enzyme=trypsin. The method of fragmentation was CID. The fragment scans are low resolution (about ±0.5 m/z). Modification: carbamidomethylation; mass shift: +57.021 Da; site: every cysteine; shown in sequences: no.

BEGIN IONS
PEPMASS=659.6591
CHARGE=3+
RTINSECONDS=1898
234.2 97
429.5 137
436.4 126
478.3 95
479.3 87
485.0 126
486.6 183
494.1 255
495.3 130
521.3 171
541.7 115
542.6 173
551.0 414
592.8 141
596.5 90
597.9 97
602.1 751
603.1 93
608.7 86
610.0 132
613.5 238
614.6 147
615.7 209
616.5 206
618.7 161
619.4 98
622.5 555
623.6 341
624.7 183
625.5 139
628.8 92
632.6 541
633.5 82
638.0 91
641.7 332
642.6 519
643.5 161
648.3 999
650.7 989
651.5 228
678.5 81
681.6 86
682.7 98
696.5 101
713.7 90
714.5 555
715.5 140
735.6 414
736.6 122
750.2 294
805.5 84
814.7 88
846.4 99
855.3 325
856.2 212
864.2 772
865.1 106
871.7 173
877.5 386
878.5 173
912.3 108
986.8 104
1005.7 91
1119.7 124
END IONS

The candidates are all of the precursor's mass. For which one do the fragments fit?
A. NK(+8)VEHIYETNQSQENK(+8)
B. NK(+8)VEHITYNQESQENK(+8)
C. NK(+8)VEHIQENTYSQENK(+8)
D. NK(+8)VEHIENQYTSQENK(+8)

Final answer: D, NK(+8)VEHIENQYTSQENK(+8).

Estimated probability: 99%
Peak assignments: 613.5: y5, 714.5: y6, 877.5: y7, 1005.7: y8, 1119.7: y9, 681.6: y11^2, 750.2: y12^2, 814.7: y13^2, 864.2: y14^2, 616.5: b5, 551.0: b9^2, 632.6: b10^2, 855.3: b14^2, 912.3: b15^2, 696.5: y6-18, 234.2: b2-17, 715.5: y6 iso1, 878.5: y7 iso1